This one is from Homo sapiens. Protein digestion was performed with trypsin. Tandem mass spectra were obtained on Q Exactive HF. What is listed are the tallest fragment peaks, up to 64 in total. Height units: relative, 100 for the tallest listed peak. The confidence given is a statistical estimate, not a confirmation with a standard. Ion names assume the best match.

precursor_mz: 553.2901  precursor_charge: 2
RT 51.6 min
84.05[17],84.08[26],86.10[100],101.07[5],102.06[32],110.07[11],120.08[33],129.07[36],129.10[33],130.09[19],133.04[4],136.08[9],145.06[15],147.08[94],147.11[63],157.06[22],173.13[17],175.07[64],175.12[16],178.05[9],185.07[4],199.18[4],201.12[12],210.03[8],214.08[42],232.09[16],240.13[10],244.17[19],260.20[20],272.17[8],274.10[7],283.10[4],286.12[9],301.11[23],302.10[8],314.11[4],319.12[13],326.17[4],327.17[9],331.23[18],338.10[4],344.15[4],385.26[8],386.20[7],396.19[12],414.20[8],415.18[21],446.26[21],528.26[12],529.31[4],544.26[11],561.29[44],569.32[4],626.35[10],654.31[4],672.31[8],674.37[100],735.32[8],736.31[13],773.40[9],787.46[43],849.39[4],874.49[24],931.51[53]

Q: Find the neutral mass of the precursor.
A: (m/z − 1.00728) × 2 = 1104.566 Da.

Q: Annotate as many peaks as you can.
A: y1 +K at 147.11, y2 +I at 260.20, y3 +A at 331.23, y4 +N(deam) at 446.26, y5 +N(deam) at 561.29, y6 +L at 674.37, y7 +L at 787.46, y8 +S at 874.49, y9 +G at 931.51, b2 +SS at 175.07, b3 +G at 232.09, b4 +S at 319.12, y1-18 at 129.10, y1-17 at 130.09, y5-17 at 544.26, b2-18 at 157.06, b3-18 at 214.08, b4-18 at 301.11, b5-18 at 414.20, a2 at 147.08, int. SG at 145.06, int. SL-28 at 173.13, int. SL at 201.12, int. N(deam)N(deam)A at 302.10, int. LN(deam)N(deam) at 344.15, int. LN(deam)N(deam)A at 415.18, K-17 immonium at 84.08, L/I immonium at 86.10

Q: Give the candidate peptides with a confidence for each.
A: SSGSLLN(deam)N(deam)AIK 99%

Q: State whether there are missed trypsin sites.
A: No missed sites.

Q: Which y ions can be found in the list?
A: y1, y2, y3, y4, y5, y6, y7, y8 and y9.

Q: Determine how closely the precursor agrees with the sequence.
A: Referenced to the computed m/z of 553.2904, the error is -0.6 ppm.